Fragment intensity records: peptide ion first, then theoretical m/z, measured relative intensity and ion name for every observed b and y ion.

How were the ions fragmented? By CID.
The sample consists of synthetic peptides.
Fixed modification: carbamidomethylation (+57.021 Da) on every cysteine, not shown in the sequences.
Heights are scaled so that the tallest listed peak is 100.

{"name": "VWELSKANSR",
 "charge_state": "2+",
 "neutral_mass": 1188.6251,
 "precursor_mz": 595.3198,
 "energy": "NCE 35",
 "peakList": [[1015.521,11,"b9"],[928.489,19,"b8"],[904.485,79,"y8"],[814.446,6,"b7"],[775.442,65,"y7"],[743.409,11,"b6"],[662.358,70,"y6"],[615.314,9,"b5"],[575.326,31,"y5"],[545.786,100,"y9++"],[528.282,16,"b4"],[508.264,6,"b9++"],[464.748,7,"b8++"],[452.746,42,"y8++"],[447.231,53,"y4"],[415.198,27,"b3"],[388.225,9,"y7++"],[376.194,12,"y3"],[372.208,9,"b6++"],[288.167,6,"y5++"],[286.155,33,"b2"],[262.151,4,"y2"],[175.119,7,"y1"]]}

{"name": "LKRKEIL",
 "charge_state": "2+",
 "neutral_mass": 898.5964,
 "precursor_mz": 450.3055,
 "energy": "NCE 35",
 "peakList": [[786.520,2,"y6"],[768.509,3,"b6"],[658.425,6,"y5"],[655.425,9,"b5"],[526.382,6,"b4"],[502.324,2,"y4"],[398.287,3,"b3"],[393.763,31,"y6++"],[384.758,100,"b6++"],[328.216,4,"b5++"],[263.695,2,"b4++"],[245.186,3,"y2"],[242.186,1,"b2"]]}

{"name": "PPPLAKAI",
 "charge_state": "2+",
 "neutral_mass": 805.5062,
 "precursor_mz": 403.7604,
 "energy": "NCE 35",
 "peakList": [[709.461,13,"y7"],[675.419,3,"b7"],[612.408,40,"y6"],[604.382,22,"b6"],[515.355,2,"y5"],[476.287,8,"b5"],[355.234,100,"y7++"],[338.213,24,"b7++"],[331.234,2,"y3"],[306.708,36,"y6++"],[302.694,2,"b6++"],[203.139,11,"y2"],[195.113,8,"b2"],[132.102,4,"y1"]]}

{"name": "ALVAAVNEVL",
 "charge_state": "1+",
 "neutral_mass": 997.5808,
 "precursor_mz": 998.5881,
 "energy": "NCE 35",
 "peakList": [[867.493,100,"b9"],[814.467,3,"y8"],[768.425,49,"b8"],[715.398,3,"y7"],[644.361,2,"y6"],[639.382,3,"b7"],[573.324,1,"y5"],[525.340,9,"b6"],[426.271,3,"b5"]]}

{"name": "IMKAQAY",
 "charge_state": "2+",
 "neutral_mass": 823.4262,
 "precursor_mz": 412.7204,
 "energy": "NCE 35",
 "peakList": [[711.349,29,"y6"],[643.360,91,"b6"],[580.309,97,"y5"],[572.323,10,"b5"],[452.214,3,"y4"],[444.264,1,"b4"],[381.177,4,"y3"],[373.227,2,"b3"],[322.183,10,"b6++"],[253.118,10,"y2"],[245.132,21,"b2"],[182.081,100,"y1"]]}

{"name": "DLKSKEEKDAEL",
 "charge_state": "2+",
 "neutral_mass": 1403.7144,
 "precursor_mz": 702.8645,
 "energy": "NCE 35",
 "peakList": [[1176.611,3,"y10"],[1144.584,8,"b10"],[1073.547,8,"b9"],[1048.516,30,"y9"],[961.484,10,"y8"],[958.520,10,"b8"],[833.389,11,"y7"],[830.425,11,"b7"],[645.351,60,"y11++"],[637.317,100,"b11++"],[588.809,32,"y10++"],[575.304,8,"y5"],[572.340,14,"b5"],[537.277,5,"b9++"],[524.761,2,"y9++"],[479.764,3,"b8++"],[447.209,1,"y4"],[444.245,8,"b4"],[357.213,2,"b3"],[332.182,1,"y3"]]}

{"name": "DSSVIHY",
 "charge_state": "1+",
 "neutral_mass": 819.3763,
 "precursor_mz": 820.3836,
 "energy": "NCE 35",
 "peakList": [[705.357,35,"y6"],[639.310,100,"b6"],[618.325,7,"y5"],[531.293,3,"y4"],[502.251,11,"b5"],[432.224,25,"y3"],[389.167,7,"b4"],[319.140,67,"y2"]]}

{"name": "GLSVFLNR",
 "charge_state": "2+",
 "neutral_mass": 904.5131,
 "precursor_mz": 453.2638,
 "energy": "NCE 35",
 "peakList": [[735.415,52,"y6"],[731.409,1,"b7"],[648.383,20,"y5"],[617.366,10,"b6"],[549.314,100,"y4"],[504.282,14,"b5"],[424.753,6,"y7++"],[402.246,32,"y3"],[368.211,17,"y6++"],[357.213,19,"b4"],[289.162,20,"y2"],[275.161,1,"y4++"],[258.145,12,"b3"],[175.119,9,"y1"],[171.113,14,"b2"]]}

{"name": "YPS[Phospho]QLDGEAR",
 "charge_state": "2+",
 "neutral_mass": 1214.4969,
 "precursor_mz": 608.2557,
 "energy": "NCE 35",
 "peakList": [[1052.441,4,"y9"],[1041.392,7,"b9"],[970.355,24,"b8"],[955.388,22,"y8"],[841.313,7,"b7"],[788.390,29,"y7"],[784.291,41,"b6"],[669.264,13,"b5"],[660.331,47,"y6"],[556.180,8,"b4"],[547.247,74,"y5"],[526.724,100,"y9++"],[478.198,50,"y8++"],[432.220,77,"y4"],[428.122,35,"b3"],[394.698,5,"y7++"],[375.199,11,"y3"],[330.669,10,"y6++"],[261.123,35,"b2"],[246.156,68,"y2"],[175.119,6,"y1"]]}

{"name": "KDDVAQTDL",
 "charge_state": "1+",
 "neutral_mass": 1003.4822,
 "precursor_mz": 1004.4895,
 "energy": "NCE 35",
 "peakList": [[873.395,100,"b8"],[761.368,3,"y7"],[758.368,30,"b7"],[657.320,22,"b6"],[646.341,4,"y6"],[547.272,4,"y5"],[529.262,15,"b5"],[476.235,2,"y4"],[458.225,6,"b4"],[359.156,4,"b3"]]}

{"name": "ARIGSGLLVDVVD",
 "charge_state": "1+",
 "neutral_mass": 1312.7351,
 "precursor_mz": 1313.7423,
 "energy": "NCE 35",
 "peakList": [[1180.705,22,"b12"],[1081.636,9,"b11"],[982.568,100,"b10"],[867.541,3,"b9"],[768.473,2,"b8"]]}